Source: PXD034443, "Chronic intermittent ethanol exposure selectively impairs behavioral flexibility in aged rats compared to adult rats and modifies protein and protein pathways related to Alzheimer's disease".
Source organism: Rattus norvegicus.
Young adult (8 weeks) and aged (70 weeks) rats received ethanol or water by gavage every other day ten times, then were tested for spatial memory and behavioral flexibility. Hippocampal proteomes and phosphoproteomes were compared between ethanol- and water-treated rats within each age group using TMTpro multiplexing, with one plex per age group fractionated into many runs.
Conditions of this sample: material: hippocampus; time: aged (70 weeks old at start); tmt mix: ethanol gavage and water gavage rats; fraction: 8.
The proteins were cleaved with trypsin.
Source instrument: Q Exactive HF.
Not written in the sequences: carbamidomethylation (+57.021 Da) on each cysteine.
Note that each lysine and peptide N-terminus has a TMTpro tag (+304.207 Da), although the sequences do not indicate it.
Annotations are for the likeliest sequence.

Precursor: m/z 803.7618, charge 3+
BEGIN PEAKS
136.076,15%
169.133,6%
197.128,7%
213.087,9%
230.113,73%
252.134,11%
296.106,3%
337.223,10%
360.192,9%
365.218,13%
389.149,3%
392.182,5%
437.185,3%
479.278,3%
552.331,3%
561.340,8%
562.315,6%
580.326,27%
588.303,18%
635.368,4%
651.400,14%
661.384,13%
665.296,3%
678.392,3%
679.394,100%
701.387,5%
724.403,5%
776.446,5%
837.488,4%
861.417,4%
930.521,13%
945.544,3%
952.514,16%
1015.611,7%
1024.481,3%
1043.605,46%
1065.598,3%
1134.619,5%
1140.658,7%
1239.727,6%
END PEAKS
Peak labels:
- y2, 230.113
- b2, 479.278
- b3, 580.326
- b4, 679.394
- b5, 776.446
- b7, 930.521
- b8, 1043.605
- b9, 1140.658
- b10, 1239.727
- y2-NH3, 213.087
- b3-H2O, 562.315
- b4-H2O, 661.384
- a3, 552.331
- a4, 651.400
- a8, 1015.611
- int(VP-CO), 169.133
- int(VP), 197.128
- int(PPG), 252.134
- int(PVY), 360.192
- int(PPGL), 365.218
- int(DLC), 389.149
- int(YLD), 392.182
- int(LCY), 437.185
- int(PPGLPV), 561.340
- int(PVYLD), 588.303
- int(PVYLDL), 701.387
- imm(Y), 136.076
Rank 1: SSTVPPGLPVYLDLCYIPN (99%)
Modifications: only the fixed ones | Chemical formula: C105[13C]7H174N22[15N]2O32S | Mass error: +0.6 ppm | Intensity explained: 87% | Backbone bonds with an ion: 9 of 18 | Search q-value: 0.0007 | From protein: Microtubule-associated protein 1B (Map1b, P15205) | Protein's organism: Rattus norvegicus | Neutral mass: 2408.264 Da | Specificity: one end was not made by the enzyme | Order taken from the database: S1-S2, P6-G7, Y11-I17, P18-N19